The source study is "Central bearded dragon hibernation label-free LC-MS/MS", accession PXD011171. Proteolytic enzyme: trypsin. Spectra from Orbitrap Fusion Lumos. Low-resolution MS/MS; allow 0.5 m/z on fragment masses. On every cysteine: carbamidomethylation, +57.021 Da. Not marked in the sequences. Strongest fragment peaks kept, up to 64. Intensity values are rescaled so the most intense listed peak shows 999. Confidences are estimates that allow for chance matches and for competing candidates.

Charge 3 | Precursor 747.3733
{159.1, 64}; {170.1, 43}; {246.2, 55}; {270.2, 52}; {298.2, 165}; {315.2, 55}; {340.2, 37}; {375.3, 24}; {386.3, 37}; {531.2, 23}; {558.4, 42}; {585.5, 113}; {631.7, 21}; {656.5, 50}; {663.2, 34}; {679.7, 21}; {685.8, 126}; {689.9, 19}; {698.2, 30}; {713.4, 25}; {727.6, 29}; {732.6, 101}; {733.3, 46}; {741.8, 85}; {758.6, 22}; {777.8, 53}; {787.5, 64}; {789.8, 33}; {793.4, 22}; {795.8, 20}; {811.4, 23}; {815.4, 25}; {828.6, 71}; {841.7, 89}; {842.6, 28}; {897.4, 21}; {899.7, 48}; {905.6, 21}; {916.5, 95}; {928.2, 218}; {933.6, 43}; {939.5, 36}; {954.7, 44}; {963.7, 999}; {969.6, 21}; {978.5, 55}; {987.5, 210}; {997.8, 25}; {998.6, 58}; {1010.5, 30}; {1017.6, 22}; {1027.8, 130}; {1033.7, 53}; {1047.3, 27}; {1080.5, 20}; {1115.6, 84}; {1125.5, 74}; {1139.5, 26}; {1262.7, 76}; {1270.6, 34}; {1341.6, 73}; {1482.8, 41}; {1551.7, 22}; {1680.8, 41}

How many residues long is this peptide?
Residue count: 20.

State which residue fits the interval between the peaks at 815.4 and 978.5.
Observed difference: 163.1. Matching residue: tyrosine (Y). Residue mass: 163.1.

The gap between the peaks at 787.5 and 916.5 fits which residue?
The residue mass of glutamate (E) is 129.0, which matches the gap of 129.0.

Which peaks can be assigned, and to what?
246.2 (y2); 375.3 (y3); 585.5 (y5); 656.5 (y6); 787.5 (y7); 916.5 (y8); 987.5 (y9); 1115.6 (y10); 1262.7 (y11); 713.4 (y12^2); 1482.8 (y13); 841.7 (y15^2); 899.7 (y16^2); 928.2 (y17^2); 963.7 (y18^2); 1027.8 (y19^2); 685.8 (y19^3); 315.2 (b2); 386.3 (b3); 815.4 (b8); 978.5 (b9); 1125.5 (b10); 828.6 (b15^2); 933.6 (b17^2); 969.6 (y9-18); 298.2 (b2-17)

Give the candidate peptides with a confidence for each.
WKAGDEAGYFKAEMAPIEVK
Confidence in the match: 99%

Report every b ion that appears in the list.
b2, b3, b8, b9, b10, b15 and b17.

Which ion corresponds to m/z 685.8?
The peak at m/z 685.8 is y19^3: the last 19 residues (KAGDEAGYFKAEMAPIEVK), charge 3+.